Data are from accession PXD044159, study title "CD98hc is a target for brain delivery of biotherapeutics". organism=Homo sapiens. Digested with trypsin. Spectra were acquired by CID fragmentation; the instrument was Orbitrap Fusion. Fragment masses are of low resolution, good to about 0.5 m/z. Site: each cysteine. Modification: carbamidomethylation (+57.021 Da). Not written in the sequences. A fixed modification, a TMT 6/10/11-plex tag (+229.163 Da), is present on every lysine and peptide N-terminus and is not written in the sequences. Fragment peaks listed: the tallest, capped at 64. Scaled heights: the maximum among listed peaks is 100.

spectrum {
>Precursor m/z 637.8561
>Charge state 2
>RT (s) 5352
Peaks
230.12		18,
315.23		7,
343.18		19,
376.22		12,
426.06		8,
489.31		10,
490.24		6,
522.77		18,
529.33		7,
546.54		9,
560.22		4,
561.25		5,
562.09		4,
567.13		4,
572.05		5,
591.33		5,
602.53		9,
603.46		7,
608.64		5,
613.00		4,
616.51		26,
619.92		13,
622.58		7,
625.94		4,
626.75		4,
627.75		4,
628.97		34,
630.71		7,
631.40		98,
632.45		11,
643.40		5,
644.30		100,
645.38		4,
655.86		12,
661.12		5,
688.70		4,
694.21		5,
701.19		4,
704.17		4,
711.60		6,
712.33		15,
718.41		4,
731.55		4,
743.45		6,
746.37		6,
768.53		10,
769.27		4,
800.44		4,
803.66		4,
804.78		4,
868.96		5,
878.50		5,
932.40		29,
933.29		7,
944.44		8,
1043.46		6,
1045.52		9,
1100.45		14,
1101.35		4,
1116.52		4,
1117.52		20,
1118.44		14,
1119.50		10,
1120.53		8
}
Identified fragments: {"y7": 631.40, "y8 +D": 746.37, "y9 +W": 932.40, "b1 +L": 343.18, "b2 +W": 529.33, "b3 +D": 644.30, "b4 +V": 743.45, "b5 +G": 800.44, "b7 +SG": 944.44, "b8 +V": 1043.46, "b9 +G": 1100.45, "a1": 315.23, "prec-H2O++": 628.97, "y7 M+1": 632.45, "b3 M+1": 645.38, "y9 M+1": 933.29, "b9 M+1": 1101.35}
Top hit: LWDVGSGVGR - 99%
Calculated monoisotopic mass: 1273.6982 Da | Error: -0.4 ppm | Matched intensity: 50% | Bond coverage: 8 of 9 | Species: Homo sapiens | Specificity: one end was not made by the enzyme | Order not shown by the fragments: S6-G7